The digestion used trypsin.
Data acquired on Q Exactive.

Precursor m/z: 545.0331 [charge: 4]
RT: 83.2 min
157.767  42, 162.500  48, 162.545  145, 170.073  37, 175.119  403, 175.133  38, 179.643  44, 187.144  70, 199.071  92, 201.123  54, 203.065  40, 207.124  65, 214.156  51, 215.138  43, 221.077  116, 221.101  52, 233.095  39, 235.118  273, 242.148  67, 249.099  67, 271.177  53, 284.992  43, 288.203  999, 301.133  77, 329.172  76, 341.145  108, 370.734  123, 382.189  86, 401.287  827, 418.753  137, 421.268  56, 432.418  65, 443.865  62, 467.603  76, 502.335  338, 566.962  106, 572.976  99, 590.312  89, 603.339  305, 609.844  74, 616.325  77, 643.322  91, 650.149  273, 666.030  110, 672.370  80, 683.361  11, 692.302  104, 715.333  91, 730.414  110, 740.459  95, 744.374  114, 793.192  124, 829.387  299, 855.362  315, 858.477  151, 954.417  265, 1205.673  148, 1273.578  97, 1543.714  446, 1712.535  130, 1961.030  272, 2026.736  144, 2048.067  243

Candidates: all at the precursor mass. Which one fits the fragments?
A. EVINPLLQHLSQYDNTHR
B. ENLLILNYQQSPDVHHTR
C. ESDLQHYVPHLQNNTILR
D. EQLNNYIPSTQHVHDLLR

Best fit: C
How many b and y ions does each candidate match? 3 for A, 3 for B, 11 for C and 5 for D.

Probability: 99%
Annotation: 175.12 y_1, 187.14 internal TI-CO, 199.07 b_2-H2O, 203.07 internal SD, 207.12 internal PH-CO, 214.16 internal LQ-CO, 215.14 internal TI, 235.12 internal PH, 242.15 internal LQ, 271.18 y_2-NH3, 288.20 y_2, 401.29 y_3, 502.34 y_4, 603.34 y_10++, 683.36 y_17+++, 692.30 b_6-H2O, 730.41 y_6, 829.39 b_14-H2O++, 855.36 b_7-H2O, 858.48 y_7, 1205.67 y_10, 1543.71 b_13-H2O, 1961.03 y_16, 2048.07 y_17